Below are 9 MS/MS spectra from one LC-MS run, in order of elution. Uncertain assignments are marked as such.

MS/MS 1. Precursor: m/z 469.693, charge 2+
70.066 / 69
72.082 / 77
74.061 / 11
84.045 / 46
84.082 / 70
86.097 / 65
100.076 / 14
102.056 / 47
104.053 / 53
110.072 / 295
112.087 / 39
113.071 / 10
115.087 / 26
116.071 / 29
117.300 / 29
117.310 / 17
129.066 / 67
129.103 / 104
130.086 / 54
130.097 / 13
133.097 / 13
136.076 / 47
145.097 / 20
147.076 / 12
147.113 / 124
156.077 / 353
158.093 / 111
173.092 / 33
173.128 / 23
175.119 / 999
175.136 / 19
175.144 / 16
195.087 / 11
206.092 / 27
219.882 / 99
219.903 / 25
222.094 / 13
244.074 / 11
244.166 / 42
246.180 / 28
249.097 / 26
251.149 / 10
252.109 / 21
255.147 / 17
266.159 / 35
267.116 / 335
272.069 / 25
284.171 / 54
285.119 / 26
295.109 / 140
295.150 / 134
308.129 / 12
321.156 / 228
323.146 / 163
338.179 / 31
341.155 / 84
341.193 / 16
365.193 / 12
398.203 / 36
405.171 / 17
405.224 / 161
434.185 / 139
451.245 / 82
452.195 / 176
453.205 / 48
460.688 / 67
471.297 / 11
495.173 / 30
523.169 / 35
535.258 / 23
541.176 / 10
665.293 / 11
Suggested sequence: EC[+57.0215]NHIEH
ID confidence: moderate, 70%
Other contenders: none found
Precursor neutral mass: 937.371 Da
Fragment ions: {"imm E-H2O": 84.045, "imm L/I": 86.097, "a1": 102.056, "imm H": 110.072, "y1": 156.077, "b2-H2O": 272.069, "y2": 285.119, "y3": 398.203, "y6^2": 405.171, "p-H2O^2": 460.688, "b4-H2O": 523.169, "y4": 535.258, "b4": 541.176}

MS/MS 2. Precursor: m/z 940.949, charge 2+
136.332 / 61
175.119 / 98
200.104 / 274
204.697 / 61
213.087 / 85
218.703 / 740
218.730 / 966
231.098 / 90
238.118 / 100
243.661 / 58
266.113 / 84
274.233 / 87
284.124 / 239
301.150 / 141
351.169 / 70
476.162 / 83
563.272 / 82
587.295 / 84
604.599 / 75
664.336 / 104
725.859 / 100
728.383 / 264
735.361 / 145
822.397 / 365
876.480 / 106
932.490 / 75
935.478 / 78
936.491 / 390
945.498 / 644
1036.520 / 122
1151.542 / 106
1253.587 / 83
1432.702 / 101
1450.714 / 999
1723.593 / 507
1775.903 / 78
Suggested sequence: ETAQPTTDTLSATSNNTK as its M+1 isotope
ID confidence: very high, 99%
Other contenders: none found
Bonds covered: 9 of 17
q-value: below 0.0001
Source protein: Eukaryotic translation initiation factor 4G2, isoform A (eIF4G2, Q9VCH1)
Location: 878-895
Precursor neutral mass: 1879.883 Da (M+1 peak)
Fragment ions: {"b2-H2O": 213.087, "b2": 231.098, "b3-H2O": 284.124, "internal-TAQ": 301.150, "y5": 563.272, "y6": 664.336, "y14^2": 725.859, "y7": 735.361, "y8": 822.397, "y9": 935.478, "y10": 1036.520, "y11": 1151.542, "y14-H2O": 1432.702, "y14": 1450.714}

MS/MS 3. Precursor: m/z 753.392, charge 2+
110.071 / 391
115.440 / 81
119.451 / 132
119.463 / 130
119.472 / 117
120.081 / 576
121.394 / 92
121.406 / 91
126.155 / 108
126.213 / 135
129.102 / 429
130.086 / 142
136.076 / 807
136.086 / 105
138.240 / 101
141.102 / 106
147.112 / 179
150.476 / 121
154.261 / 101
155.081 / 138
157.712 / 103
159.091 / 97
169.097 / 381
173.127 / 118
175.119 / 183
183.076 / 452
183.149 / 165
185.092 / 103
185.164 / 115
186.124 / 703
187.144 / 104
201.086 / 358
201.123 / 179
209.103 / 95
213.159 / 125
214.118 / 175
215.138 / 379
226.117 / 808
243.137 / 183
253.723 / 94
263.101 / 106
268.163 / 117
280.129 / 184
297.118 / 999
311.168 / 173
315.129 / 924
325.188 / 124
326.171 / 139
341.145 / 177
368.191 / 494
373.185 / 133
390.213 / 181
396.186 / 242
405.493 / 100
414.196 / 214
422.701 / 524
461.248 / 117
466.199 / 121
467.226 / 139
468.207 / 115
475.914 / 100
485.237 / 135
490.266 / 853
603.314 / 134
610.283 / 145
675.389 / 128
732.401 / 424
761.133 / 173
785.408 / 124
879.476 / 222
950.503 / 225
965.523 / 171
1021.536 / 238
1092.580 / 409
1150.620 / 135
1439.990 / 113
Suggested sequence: EANVAAAFGK[+57.0215]PINF
ID confidence: high, 90%
Other contenders: none found
Bonds covered: 10 of 13
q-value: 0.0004
Source protein: Dihydrolipoyl dehydrogenase (Dld, Q9VVL7)
Location: 491-504
Precursor neutral mass: 1504.769 Da
Fragment ions: {"imm F": 120.081, "b2-H2O": 183.076, "b2": 201.086, "internal-AAA": 214.118, "y2-NH3": 263.101, "y2": 280.129, "b3-H2O": 297.118, "b3": 315.129, "internal-PIN": 325.188, "internal-FGK[+57.0215]": 390.213, "b4-H2O": 396.186, "b4": 414.196, "internal-AFGK[+57.0215]": 461.248, "b5-H2O": 467.226, "b5-NH3": 468.207, "b5": 485.237, "y4": 490.266, "b7-NH3": 610.283, "y5": 675.389, "y6": 732.401, "y7": 879.476, "y8": 950.503, "y9": 1021.536, "y10": 1092.580}

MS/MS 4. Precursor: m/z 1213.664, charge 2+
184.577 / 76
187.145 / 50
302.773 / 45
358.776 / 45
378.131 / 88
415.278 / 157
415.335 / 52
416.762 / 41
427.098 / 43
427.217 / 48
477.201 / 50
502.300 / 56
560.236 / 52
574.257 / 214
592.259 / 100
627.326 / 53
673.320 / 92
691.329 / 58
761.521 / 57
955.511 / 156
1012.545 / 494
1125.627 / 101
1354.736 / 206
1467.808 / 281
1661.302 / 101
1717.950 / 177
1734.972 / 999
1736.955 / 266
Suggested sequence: TITEM[+15.9949]VPGILTQLGPQDINQLK as its M+1 isotope
ID confidence: high, 90%
Other contenders: none found
Bonds covered: 8 of 21
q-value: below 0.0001
Source protein: Transcription factor BTF3 (bic, Q9U9Q7)
Location: 93-114
Precursor neutral mass: 2425.313 Da (M+1 peak)
Fragment ions: {"a2": 187.145, "internal-TEM[+15.9949]": 378.131, "b4-H2O": 427.217, "internal-TEM[+15.9949]V": 477.201, "y4": 502.300, "b5-H2O": 574.257, "b5": 592.259, "b6-H2O": 673.320, "b6": 691.329, "y8": 955.511, "y9": 1012.545, "y10": 1125.627, "y12": 1354.736, "y13": 1467.808, "y16-NH3": 1717.950, "y16": 1734.972}

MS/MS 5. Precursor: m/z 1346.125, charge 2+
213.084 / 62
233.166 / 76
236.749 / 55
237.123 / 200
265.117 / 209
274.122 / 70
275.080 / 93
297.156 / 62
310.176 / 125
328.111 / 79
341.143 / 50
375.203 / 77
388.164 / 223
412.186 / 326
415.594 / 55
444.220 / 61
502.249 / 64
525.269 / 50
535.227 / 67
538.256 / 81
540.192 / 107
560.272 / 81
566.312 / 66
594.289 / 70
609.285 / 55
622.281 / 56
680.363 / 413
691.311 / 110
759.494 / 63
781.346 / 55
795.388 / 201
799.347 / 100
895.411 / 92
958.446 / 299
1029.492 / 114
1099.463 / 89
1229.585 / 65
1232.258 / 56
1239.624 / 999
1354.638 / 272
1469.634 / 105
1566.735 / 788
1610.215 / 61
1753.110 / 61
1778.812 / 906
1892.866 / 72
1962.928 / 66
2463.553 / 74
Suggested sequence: TYFLNC[+57.0215]LPDPDDPLAYDGAEIYK as its M+1 isotope
ID confidence: very high, 99%
Other contenders: none found
Bonds covered: 13 of 22
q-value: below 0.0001
Source protein: AT14585p (mil, Q9VAZ1)
Location: 156-178
Precursor neutral mass: 2690.235 Da (M+1 peak)
Fragment ions: {"a2": 237.123, "b2": 265.117, "internal-C[+57.0215]L": 274.122, "internal-NC[+57.0215]": 275.080, "y2": 310.176, "internal-DPD": 328.111, "internal-FLN": 375.203, "internal-LNC[+57.0215]": 388.164, "b3": 412.186, "b4": 525.269, "internal-PDPDD": 540.192, "internal-PLAYD": 560.272, "internal-PDDPLA": 609.285, "b5-NH3": 622.281, "y6": 680.363, "b6-H2O": 781.346, "y7": 795.388, "b6": 799.347, "b7-NH3": 895.411, "y8": 958.446, "y9": 1029.492, "y11": 1239.624, "y12": 1354.638, "y14": 1566.735, "y16": 1778.812}

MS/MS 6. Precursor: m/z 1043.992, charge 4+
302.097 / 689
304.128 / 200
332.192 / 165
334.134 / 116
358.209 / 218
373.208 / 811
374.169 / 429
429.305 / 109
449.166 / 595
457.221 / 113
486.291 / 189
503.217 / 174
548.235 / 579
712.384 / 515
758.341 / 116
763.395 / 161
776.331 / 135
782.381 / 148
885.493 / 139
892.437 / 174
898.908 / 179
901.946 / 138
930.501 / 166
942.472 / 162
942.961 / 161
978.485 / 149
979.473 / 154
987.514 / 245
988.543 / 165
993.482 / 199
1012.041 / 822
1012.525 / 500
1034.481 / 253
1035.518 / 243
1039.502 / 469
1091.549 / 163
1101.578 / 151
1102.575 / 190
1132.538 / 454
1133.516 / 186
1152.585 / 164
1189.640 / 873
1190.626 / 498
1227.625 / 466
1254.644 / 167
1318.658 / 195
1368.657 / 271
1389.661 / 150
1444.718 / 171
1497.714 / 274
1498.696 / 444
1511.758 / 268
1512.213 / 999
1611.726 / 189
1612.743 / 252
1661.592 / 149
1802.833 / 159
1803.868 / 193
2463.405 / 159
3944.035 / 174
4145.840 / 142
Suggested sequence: DGEFVVEPFEPSEFDRPEYVPDELEQIEHPEIPEK as its M+2 isotope
ID confidence: high, 85%
Other contenders: DGEFVVEPFEPSEFDRPEYVPDELEQ[+0.9840]IEHPEIPEK as its M+1 isotope - very low, 5%
The extra dalton could be deamidation or an isotope peak.
Bonds covered: 9 of 34
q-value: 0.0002
Source protein: Titin (sls, Q9I7U4)
Location: 15044-15078
Precursor neutral mass: 4171.939 Da (M+2 peak)
Fragment ions, assuming the first: {"b3": 302.097, "y3": 373.208, "internal-EPF": 374.169, "b4": 449.166, "y4": 486.291, "b5": 548.235, "y6": 712.384, "b7-H2O": 758.341, "y15^2": 901.946, "y16-H2O^2": 942.472, "y16-NH3^2": 942.961, "y8": 978.485, "y28^3": 1132.538, "y12-NH3": 1444.718}

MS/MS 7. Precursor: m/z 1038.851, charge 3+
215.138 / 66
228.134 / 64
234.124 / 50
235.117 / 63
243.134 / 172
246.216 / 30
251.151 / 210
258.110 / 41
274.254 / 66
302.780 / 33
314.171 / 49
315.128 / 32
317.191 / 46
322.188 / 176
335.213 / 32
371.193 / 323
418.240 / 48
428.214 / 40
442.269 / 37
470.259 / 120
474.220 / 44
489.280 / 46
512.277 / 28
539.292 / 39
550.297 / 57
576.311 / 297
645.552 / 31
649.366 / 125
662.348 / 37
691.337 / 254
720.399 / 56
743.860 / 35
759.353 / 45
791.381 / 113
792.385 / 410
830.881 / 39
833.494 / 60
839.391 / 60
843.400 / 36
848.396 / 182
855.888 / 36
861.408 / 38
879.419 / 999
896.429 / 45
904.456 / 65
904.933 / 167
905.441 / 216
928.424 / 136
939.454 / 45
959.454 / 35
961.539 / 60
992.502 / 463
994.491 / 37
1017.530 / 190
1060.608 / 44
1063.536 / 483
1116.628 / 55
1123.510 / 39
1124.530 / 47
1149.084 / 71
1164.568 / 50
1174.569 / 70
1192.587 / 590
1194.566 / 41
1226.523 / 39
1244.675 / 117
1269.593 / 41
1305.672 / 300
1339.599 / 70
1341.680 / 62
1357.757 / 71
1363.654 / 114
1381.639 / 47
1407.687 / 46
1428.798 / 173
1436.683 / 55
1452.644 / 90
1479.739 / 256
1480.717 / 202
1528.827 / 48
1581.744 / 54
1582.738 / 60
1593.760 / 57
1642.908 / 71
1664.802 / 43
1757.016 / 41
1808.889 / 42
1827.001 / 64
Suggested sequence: LEQVSSDEHVGSLAENLLEALSTDSATAAR as its M+1 isotope
ID confidence: very high, 99%
Other contenders: none found
Bonds covered: 19 of 29
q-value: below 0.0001
Source protein: Protein purity of essence (poe, Q9VLT5)
Location: 4879-4908
Precursor neutral mass: 3113.531 Da (M+1 peak)
Fragment ions: {"a2": 215.138, "internal-QV": 228.134, "b2": 243.134, "internal-EQ": 258.110, "internal-LAE": 314.171, "internal-AEN": 315.128, "y3": 317.191, "b3": 371.193, "y4": 418.240, "internal-LAEN": 428.214, "a4": 442.269, "b4": 470.259, "y5": 489.280, "b5-H2O": 539.292, "y6": 576.311, "y7": 691.337, "b7": 759.353, "b15^2": 791.381, "y8": 792.385, "b16-H2O^2": 839.391, "b16^2": 848.396, "y9-H2O": 861.408, "y9": 879.419, "b17-NH3^2": 896.429, "b17^2": 904.933, "b17^2 isotope": 905.441, "y10": 992.502, "y11": 1063.536, "b10": 1124.530, "y12-H2O": 1174.569, "y12": 1192.587, "b24^2": 1269.593, "y13": 1305.672, "b13-H2O": 1363.654, "b13": 1381.639, "b15": 1581.744, "b15 isotope": 1582.738, "b17": 1808.889}

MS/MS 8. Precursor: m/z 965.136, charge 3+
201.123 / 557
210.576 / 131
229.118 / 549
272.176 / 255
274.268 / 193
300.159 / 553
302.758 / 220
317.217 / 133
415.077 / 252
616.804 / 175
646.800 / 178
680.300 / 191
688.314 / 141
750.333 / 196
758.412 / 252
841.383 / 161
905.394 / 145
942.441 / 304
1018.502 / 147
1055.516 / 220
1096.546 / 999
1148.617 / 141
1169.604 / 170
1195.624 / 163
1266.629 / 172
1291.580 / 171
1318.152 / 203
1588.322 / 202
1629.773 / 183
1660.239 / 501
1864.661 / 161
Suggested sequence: VHEQDAPQISDAIM[+15.9949]TALLTMFNSSAGK as its M+2 isotope
ID confidence: high, 90%
Other contenders: none found
Bonds covered: 7 of 26
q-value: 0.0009
Source protein: Importin subunit beta (Fs(2)Ket, O18388)
Location: 600-626
Precursor neutral mass: 2892.386 Da (M+2 peak)
Fragment ions: {"b6": 680.300, "y8": 841.383, "b8": 905.394, "y9": 942.441, "b9": 1018.502, "y10": 1055.516, "b12": 1291.580}

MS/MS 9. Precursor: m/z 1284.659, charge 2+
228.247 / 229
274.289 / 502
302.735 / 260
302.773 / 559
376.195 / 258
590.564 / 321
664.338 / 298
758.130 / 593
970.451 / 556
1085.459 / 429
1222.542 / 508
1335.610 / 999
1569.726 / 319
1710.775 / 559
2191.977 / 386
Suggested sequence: LILSETSIFDILHDFFYHSNR as its M+1 isotope
ID confidence: high, 90%
Other contenders: none found
Bonds covered: 6 of 20
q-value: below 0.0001
Source protein: Acetyl-CoA carboxylase, isoform A (Acc, A1Z784)
Location: 1259-1279
Precursor neutral mass: 2567.303 Da (M+1 peak)
Fragment ions: {"y3": 376.195, "y7": 970.451, "y8": 1085.459, "y9": 1222.542, "y10": 1335.610, "y13": 1710.775}

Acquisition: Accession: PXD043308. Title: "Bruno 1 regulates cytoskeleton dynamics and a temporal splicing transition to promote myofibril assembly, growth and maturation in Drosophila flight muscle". Source species: Drosophila melanogaster. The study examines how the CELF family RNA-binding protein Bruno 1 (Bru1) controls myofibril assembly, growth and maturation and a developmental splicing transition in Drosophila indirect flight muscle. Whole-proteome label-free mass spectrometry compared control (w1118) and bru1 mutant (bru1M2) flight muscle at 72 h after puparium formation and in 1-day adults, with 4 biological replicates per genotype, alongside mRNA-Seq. Experimental condition: material: flight muscle. The proteins had been digested by trypsin. Instrument: Q Exactive HF, HCD.